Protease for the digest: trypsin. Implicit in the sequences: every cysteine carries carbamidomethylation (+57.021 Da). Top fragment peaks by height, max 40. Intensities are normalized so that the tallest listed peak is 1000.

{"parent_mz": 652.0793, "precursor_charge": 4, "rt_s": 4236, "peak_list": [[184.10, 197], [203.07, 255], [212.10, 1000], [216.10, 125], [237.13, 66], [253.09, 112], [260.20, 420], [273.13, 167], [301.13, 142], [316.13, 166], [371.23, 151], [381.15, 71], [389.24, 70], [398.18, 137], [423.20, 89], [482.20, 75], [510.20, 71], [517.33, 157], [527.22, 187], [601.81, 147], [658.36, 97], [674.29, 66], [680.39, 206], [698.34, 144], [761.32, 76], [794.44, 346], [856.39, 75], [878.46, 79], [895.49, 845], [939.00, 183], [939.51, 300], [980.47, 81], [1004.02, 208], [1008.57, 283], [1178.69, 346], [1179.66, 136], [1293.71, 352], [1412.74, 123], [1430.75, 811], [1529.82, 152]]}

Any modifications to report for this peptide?
Affirmative: deamidation on N12.

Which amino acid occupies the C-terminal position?
Lysine (K)

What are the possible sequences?
  SDPNWEFSIVHN(+0.98)GIITNYKELK | 0.95

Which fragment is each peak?
212.10 internal-PN | 895.49 y7 | 1430.75 y12 | 260.20 y2 | 1293.71 y11 | 1178.69 y10 | 794.44 y6 | 1008.57 y8 | 203.07 b2 | 680.39 y5 | 527.22 internal-PNWE | 939.00 y16^2+ | 273.13 internal-NW-CO | 316.13 internal-WE | 517.33 y4 | 1529.82 y13 | 371.23 y3-H2O | 301.13 internal-NW | 398.18 internal-PNW | 1412.74 y12-H2O | 253.09 internal-HN(+0.98) | 423.20 internal-HN(+0.98)GI | 878.46 y7-NH3 | 761.32 internal-PNWEFS | 389.24 y3 | 237.13 internal-VH | 674.29 internal-PNWEF

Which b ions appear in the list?
b2.

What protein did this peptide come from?
glutamine--fructose-6-phosphate transaminase (isomerizing) (SMACR_00314, A0A8S9A5X9), residues 104 to 125.

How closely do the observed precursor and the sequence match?
Calculation gives m/z 652.0788, hence an error of +0.8 ppm.